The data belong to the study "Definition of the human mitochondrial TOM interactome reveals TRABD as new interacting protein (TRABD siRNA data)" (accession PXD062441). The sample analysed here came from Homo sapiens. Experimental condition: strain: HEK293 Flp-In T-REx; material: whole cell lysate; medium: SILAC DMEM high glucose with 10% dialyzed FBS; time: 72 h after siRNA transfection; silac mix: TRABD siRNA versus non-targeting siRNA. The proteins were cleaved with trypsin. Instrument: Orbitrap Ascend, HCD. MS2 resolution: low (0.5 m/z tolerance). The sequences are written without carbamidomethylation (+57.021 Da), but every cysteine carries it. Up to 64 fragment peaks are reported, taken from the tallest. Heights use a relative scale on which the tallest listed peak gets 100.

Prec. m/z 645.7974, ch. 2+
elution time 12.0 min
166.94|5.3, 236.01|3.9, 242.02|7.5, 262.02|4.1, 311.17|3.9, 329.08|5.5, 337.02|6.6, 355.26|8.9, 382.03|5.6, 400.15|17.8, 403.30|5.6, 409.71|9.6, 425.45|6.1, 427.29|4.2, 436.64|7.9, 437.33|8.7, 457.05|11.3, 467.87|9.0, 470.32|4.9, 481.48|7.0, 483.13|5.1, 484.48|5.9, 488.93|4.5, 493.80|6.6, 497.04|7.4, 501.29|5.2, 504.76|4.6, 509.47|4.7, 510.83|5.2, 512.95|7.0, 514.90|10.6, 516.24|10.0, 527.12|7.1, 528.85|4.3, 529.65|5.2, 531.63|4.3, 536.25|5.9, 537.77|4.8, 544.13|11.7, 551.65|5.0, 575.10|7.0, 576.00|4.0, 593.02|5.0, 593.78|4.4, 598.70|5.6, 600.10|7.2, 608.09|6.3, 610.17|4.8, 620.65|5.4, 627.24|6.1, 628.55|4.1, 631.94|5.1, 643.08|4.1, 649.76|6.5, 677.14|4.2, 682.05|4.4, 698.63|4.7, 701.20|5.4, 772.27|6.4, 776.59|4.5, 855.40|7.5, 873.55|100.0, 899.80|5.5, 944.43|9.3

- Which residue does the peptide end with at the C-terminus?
  Lysine (K).

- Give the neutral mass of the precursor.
  Applying (m/z − 1.00728) × 2 yields 1289.580 Da.

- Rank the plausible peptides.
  {"SDGSAPSTSTASSK(+8.01)": "99%"}

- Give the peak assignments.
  {"y3-18": 311.17, "y4 or b5-18": 400.15, "y9(2+)": 437.33, "b6-18": 497.04, "y5": 501.29, "b6": 514.90, "y11(2+)": 516.24, "b9-18": 772.27, "y9-18": 855.40, "y9": 873.55, "y10": 944.43}

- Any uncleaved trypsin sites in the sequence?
  No.